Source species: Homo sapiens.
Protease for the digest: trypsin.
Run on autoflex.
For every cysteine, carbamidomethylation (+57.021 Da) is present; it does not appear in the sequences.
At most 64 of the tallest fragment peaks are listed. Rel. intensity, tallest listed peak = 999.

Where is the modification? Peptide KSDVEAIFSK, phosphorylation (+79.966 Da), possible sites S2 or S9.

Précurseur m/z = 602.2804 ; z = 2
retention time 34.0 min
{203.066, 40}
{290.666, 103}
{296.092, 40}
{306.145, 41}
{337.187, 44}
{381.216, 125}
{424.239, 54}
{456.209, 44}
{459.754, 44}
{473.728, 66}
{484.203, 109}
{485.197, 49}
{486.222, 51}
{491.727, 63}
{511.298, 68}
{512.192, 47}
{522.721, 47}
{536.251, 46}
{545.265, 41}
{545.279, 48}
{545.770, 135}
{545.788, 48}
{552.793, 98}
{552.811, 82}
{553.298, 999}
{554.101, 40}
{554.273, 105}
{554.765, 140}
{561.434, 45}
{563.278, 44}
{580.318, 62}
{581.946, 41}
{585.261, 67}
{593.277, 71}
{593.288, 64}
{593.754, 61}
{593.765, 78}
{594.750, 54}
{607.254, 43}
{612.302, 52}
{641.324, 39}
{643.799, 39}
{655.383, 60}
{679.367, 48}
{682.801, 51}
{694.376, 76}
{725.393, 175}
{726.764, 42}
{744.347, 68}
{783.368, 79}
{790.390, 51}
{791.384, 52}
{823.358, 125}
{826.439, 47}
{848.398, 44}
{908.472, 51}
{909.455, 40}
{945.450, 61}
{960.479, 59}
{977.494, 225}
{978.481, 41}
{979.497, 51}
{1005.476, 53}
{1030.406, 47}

Position of the modification: S2. Written out: KS[+79.9663]DVEAIFSK. S2 fits y3 at 381.216, y6 at 694.376 and b7 at 823.358; the alternative, S9, fails to.

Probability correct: 0.99
Fragment annotation: y3 = 381.216; p-H3PO4++ = 553.298; p-H2O++ = 593.277; p-NH3++ = 593.765; b6-H3PO4 = 612.302; y6 = 694.376; b7-H3PO4 = 725.393; b7 = 823.358; y8 = 908.472; y9-H3PO4 = 977.494